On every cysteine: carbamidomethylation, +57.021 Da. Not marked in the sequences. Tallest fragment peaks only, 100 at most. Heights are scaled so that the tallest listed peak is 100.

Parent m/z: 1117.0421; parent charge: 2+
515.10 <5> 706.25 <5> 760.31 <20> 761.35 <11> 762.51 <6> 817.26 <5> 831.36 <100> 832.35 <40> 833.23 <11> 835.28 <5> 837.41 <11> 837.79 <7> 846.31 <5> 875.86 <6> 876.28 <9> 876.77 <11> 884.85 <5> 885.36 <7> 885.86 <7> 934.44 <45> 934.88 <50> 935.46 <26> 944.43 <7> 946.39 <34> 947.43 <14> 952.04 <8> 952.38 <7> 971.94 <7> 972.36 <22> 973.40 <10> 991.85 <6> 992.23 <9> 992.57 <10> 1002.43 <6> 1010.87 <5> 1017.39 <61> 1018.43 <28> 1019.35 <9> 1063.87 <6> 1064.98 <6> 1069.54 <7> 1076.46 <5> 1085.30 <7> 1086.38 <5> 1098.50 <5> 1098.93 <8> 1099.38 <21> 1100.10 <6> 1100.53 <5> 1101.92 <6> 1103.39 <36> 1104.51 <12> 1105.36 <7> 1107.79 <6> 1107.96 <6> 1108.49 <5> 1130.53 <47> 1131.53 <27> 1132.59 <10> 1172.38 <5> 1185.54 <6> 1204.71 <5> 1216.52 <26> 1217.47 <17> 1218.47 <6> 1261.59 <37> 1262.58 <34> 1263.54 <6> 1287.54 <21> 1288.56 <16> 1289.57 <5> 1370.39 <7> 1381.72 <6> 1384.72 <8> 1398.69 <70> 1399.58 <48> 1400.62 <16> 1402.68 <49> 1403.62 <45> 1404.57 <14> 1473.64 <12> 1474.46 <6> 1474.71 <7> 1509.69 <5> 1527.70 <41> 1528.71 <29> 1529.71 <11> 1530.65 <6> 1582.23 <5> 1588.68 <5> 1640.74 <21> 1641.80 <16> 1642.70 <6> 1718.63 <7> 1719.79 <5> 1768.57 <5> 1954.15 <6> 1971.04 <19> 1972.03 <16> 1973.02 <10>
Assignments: y(7) (760.31); y(8) (831.36); y(9) (946.39); y(10) (1017.39); y(11) (1130.53); y(12) (1261.59); y(13) (1398.69); y(14) (1527.70); y(15) (1640.74); y(16) 2+ (884.85); y(17) 2+ (934.88); y(18) 2+ (992.23); b(6) (706.25); b(7) (835.28); b(8) (972.36); b(9) (1103.39); b(10) (1216.52); b(11) (1287.54); b(12) (1402.68); b(13) (1473.64); b(14) (1530.65); b(16) (1718.63); y(14)-H2O (1509.69); b(7)-H2O (817.26); b(9)-H2O (1085.30); a(8) (944.43); p-H2O 2+ (1107.96); y(7) M+1 (761.35); y(8) M+1 (832.35); y(9) M+1 (947.43); b(8) M+1 (973.40); y(10) M+1 (1018.43); b(9) M+1 (1104.51); y(11) M+1 (1131.53); b(10) M+1 (1217.47); y(12) M+1 (1262.58); b(11) M+1 (1288.56); y(13) M+1 (1399.58); b(12) M+1 (1403.62); b(13) M+1 (1474.46); y(14) M+1 (1528.71); y(15) M+1 (1641.80); b(16) M+1 (1719.79)
Match: YSDVQLEHMLADAGGMQLVR
Est. probability: 99%
Other possibilities: nothing close
PTMs: none
Formula: C95H153N27O31S2
Intensity explained: 68%
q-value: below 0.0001
Measured neutral mass: 2232.070 Da

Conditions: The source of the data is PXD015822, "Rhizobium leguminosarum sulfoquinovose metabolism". The biological material was derived from Rhizobium cf. leguminosarum. Conditions of this sample: material: whole cell lysate; treatment: sulfoquinovose. Proteolysis was carried out with trypsin. Run on LTQ Orbitrap Elite, fragmented with CID. MS2 resolution: low (0.5 m/z tolerance).